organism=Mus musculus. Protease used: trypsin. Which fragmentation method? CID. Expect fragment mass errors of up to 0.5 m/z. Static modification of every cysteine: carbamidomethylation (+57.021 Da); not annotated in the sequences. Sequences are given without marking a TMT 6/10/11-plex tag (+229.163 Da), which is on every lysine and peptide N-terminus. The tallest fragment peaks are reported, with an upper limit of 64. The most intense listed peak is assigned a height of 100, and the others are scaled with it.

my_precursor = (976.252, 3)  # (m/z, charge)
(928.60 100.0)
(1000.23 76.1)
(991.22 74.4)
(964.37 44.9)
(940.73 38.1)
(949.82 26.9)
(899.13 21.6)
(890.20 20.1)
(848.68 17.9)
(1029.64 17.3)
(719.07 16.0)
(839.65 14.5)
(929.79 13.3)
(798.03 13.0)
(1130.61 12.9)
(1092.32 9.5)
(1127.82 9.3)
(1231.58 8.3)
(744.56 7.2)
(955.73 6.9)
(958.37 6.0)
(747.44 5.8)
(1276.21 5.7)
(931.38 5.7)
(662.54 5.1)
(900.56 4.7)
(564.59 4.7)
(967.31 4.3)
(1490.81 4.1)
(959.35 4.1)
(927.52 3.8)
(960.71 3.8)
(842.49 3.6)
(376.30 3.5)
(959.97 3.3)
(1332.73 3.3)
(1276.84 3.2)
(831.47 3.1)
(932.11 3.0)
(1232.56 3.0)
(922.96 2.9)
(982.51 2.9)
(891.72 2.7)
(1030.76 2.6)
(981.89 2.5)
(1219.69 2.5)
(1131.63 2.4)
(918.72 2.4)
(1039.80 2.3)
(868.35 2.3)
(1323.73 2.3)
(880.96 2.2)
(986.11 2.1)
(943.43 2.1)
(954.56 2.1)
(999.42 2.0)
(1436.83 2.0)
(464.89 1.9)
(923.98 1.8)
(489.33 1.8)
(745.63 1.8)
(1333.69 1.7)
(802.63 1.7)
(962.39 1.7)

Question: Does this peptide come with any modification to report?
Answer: None.

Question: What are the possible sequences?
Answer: TKPASLAPVLGTTTTTPSPSAIK
P(correct): 0.99

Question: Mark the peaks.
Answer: y1 376.30 | y2 489.33 | b7(2+) 564.59 | b9(2+) 662.54 | b10(2+) 719.07 | y5 744.56 | y5 iso1 745.63 | b11(2+) 747.44 | b12(2+) 798.03 | y6 831.47 | b13-18(2+) or b4-17 839.65 | b13(2+) 848.68 | b14-18(2+) 890.20 | b14(2+) 899.13 | y16(2+) 900.56 | y7 928.60 | y7 iso1 929.79 | b15-18(2+) 940.73 | b5 943.43 | b15(2+) 949.82 | b16-18(2+) 991.22 | b16(2+) 1000.23 | y8 1029.64 | y8 iso1 1030.76 | b18(2+) 1092.32 | b7 1127.82 | y9 1130.61 | y9 iso1 1131.63 | b21(2+) 1219.69 | y10 1231.58 | y10 iso1 1232.56 | b22(2+) 1276.21 | b9 1323.73 | y11 1332.73 | y11 iso1 1333.69 | y13 1490.81